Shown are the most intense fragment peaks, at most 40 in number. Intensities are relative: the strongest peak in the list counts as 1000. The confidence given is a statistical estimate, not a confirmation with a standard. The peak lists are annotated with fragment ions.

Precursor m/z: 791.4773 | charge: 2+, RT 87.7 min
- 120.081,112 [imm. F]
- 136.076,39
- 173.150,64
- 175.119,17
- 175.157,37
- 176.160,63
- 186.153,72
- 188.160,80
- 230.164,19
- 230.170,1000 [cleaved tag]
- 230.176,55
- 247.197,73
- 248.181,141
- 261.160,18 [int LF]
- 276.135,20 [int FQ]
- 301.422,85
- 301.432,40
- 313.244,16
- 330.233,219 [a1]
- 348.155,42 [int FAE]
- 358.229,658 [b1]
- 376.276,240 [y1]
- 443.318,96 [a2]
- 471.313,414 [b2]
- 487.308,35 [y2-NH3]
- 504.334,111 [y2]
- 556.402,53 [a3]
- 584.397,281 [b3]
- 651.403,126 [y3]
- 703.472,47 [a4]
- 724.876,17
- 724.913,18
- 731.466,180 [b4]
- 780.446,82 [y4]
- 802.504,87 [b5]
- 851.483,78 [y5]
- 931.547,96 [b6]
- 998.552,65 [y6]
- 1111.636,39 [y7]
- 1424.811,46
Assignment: [TMT6plex]-QLLFAEFQK[TMT6plex] (confidence 0.99)
Calculated monoisotopic mass: 1580.9332 Da | Mass error: +4.3 ppm | Backbone bonds with an ion: 8 of 8 | Organism: Mus musculus

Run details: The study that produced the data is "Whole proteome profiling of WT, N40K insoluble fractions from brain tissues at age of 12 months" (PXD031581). In terms of species, the sample is from Mus musculus. Hippocampus extracted with RIPA; insoluble pellet in 8 M urea/2% SDS, in-gel digestion, TMT labeling, basic pH RP-HPLC into 80 fractions, 2.5 h C18 nanoLC gradient, Q Exactive HF data-dependent MS/MS. Protease: trypsin. Instrument: Q Exactive HF, HCD.